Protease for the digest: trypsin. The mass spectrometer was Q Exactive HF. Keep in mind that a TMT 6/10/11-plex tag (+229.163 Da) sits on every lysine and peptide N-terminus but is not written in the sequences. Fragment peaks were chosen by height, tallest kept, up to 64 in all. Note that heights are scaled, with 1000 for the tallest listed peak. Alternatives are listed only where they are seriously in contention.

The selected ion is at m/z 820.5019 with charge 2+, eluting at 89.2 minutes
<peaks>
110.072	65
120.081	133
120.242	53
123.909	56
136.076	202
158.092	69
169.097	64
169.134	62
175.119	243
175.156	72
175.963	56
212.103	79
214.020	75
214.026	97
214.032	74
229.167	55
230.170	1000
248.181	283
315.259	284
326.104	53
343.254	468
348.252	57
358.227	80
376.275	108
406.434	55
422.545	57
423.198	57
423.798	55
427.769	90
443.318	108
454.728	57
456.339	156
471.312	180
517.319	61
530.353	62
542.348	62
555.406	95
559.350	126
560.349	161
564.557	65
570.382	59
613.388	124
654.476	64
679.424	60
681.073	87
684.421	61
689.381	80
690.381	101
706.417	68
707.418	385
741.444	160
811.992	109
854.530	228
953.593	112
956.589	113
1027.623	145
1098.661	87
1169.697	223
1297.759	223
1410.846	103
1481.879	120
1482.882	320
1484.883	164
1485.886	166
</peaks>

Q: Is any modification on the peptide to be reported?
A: No modifications to list.

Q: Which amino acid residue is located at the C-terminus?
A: That is arginine (R).

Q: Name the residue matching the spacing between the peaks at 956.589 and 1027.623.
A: The distance between the peaks is 71.034, which fits the residue mass of alanine (A), 71.037.

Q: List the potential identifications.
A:
#1 LQAAAGLVQTVLAR (secure, 99%)

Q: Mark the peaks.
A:
175.119 → y1
559.350 → y5
956.589 → y9
1027.623 → y10
1098.661 → y11
1169.697 → y12
1297.759 → y13
343.254 → b1
471.312 → b2
542.348 → b3
613.388 → b4
684.421 → b5
741.444 → b6
854.530 → b7
953.593 → b8
158.092 → y1-NH3
315.259 → a1
443.318 → a2
811.992 → prec-NH3^2
230.170 → tag ion